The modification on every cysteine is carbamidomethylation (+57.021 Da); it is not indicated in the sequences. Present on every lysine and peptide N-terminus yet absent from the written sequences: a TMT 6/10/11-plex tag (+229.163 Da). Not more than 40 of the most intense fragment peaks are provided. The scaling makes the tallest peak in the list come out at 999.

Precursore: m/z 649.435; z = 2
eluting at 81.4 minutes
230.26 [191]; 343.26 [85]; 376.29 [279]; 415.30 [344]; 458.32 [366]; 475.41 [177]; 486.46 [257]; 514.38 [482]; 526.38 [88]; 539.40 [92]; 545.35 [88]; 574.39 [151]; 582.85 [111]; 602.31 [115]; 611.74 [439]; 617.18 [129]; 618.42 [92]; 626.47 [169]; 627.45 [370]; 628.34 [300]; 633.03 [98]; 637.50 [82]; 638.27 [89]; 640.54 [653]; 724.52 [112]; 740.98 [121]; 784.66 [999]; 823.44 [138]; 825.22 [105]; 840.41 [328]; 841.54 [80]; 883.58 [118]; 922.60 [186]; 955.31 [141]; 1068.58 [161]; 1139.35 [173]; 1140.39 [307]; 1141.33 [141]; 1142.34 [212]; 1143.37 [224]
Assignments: y1 at 376.29, b2 at 415.30, y2-17 at 458.32, y2 at 475.41, a3 at 486.46, b3 at 514.38, y3 at 574.39, precursor-18^2 at 640.54, b5 at 724.52, y5 at 784.66, b6 at 823.44, y6 at 883.58, b7 at 922.60
Best match: GQVPLVVK
Posterior probability: 0.99
Mods: only the fixed ones; Formula: C55[13C]8H110N12[15N]2O14; Theoretical neutral mass: 1296.8535 Da; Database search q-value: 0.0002; From protein: Cullin-associated NEDD8-dissociated protein 2 (CAND2, O75155); Residues: 432-439; Order not shown by the fragments: G1-Q2, P4-L5

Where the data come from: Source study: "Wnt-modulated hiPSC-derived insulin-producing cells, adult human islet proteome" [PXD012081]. Taxon: Homo sapiens. Sample details: run type: fraction series; material: hiPSC-derived pancreatic endocrine cells and adult pancreatic islets (mixed in TMT pool); extract: basic pH reversed-phase peptide fraction. Proteins were cut into peptides with trypsin. Precursors were fragmented using CID; instrument: Orbitrap Fusion. Fragment m/z values are accurate only to about 0.5.